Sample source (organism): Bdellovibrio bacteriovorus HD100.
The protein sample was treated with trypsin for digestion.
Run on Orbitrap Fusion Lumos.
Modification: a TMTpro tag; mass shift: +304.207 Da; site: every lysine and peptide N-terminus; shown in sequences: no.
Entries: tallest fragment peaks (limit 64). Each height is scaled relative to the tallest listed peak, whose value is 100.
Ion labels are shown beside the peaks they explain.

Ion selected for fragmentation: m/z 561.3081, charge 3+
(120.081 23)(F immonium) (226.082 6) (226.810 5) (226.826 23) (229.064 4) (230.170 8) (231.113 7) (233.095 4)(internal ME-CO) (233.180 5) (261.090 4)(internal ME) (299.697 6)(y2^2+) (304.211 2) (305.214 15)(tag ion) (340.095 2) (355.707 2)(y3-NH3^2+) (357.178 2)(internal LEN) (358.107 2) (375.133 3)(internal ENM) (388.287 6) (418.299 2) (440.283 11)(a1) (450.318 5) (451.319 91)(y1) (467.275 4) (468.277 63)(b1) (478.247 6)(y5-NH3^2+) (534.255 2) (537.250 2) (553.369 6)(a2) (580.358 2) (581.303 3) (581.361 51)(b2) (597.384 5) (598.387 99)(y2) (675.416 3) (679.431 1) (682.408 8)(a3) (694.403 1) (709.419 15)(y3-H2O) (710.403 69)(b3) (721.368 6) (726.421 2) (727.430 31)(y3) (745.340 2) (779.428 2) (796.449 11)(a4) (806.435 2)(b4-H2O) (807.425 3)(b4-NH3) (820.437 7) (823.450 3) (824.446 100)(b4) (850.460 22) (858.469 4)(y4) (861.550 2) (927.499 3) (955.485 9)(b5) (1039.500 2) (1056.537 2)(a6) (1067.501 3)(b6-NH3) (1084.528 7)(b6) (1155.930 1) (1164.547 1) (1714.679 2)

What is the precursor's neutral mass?
1680.902 Da, found by subtracting 1.00728 from the m/z and multiplying the difference by 3.

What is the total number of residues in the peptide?
Residue count: 8.

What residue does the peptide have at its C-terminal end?
Lysine (K).

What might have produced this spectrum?
YLENMEFK
Estimated confidence: 99%

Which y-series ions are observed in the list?
y1, y2, y3 and y4.

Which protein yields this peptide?
Glycerol-3-phosphate dehydrogenase (glpD, Q6MR87), residues 72 to 79.

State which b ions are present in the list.
b1, b2, b3, b4, b5 and b6.

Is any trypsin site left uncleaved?
Count: 0.